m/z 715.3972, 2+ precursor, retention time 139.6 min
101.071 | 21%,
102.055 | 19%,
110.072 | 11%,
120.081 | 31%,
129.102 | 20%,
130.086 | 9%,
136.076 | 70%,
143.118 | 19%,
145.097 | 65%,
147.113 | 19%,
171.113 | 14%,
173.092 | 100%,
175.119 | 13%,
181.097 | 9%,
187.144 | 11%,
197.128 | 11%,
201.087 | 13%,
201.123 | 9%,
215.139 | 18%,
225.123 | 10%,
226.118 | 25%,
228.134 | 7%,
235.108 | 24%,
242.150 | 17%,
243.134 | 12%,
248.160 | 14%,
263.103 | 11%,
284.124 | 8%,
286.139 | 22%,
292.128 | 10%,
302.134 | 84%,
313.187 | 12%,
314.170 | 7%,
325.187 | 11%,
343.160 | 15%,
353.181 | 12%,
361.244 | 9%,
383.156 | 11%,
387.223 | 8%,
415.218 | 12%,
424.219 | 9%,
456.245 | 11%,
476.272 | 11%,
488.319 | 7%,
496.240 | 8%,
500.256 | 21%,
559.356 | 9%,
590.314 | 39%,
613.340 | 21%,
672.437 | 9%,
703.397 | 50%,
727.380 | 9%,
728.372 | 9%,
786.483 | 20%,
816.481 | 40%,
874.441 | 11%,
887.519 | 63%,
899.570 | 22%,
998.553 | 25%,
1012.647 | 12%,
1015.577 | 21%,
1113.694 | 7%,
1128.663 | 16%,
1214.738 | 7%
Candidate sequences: {"TAELQALINDLTK": "confident, 99%"}
PTMs: none | Elemental formula: C62H108N16O22 | Bond coverage: 11 of 12 | Taxon: Dicentrarchus labrax | Measured neutral mass: 1428.780 Da | Residues whose order the peaks leave open: T1-A2
Fragment ions:
ion	m/z
y1	147.113
y2	248.160
y3	361.244
y4	476.272
y5	590.314
y6	703.397
y7	816.481
y8	887.519
y9	1015.577
y10	1128.663
b2	173.092
b3	302.134
b4	415.218
y1-H2O	129.102
y1-NH3	130.086
y9-NH3	998.553
b3-H2O	284.124
a2	145.097
a4	387.223
int. LT-CO	187.144
int. LT-H2O	197.128
int. AE	201.087
int. LT	215.139
int. EL-H2O	225.123
int. IN	228.134
int. LQ	242.150
int. EL	243.134
int. LQA	313.187
int. AEL	314.170
int. IND	343.160
int. LIND	456.245
immonium Q	101.071
immonium E	102.055

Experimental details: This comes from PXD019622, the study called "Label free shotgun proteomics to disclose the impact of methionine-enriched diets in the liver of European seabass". Derived from Dicentrarchus labrax. The sample: material: liver; time: 85 days of feeding. Proteins were cut into peptides with trypsin. MS instrument: Q Exactive.